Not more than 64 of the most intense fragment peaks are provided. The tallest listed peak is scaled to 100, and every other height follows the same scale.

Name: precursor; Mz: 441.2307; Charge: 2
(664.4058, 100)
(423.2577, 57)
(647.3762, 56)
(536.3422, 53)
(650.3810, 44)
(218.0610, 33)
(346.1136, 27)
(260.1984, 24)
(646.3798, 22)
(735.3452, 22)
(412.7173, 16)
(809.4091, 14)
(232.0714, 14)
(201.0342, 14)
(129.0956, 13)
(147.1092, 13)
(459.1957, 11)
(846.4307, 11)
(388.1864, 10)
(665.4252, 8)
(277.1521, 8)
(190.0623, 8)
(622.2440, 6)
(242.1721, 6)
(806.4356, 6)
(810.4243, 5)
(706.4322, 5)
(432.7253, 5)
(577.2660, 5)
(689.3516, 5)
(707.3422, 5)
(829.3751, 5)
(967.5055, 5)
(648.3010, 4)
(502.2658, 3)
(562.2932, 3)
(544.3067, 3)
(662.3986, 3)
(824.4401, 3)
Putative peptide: GC[+57.0215]QIYLK - high, 99%
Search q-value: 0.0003 | Protein's organism: Mus musculus | Order taken from the database: none
Fragment annotation: 190.0623 = a2; 218.0610 = b2; 260.1984 = y2; 277.1521 = internal IY; 346.1136 = b3; 412.7173 = y6(2+); 423.2577 = y3; 432.7253 = parent-NH3(2+); 459.1957 = b4; 536.3422 = y4; 647.3762 = y5-NH3; 664.4058 = y5; 735.3452 = b6; 824.4401 = y6

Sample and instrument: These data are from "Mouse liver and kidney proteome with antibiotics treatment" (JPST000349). The sample under study is from Mus musculus. The study asks how dysbiosis (altered gut flora, for example after antibiotic treatment) changes protein levels in mouse liver and kidney, focusing on drug-metabolizing enzymes and transporters relevant to pharmacokinetics. The sample: material: kidney. The protein sample was treated with trypsin for digestion. Tandem mass spectra were obtained on TripleTOF 5600.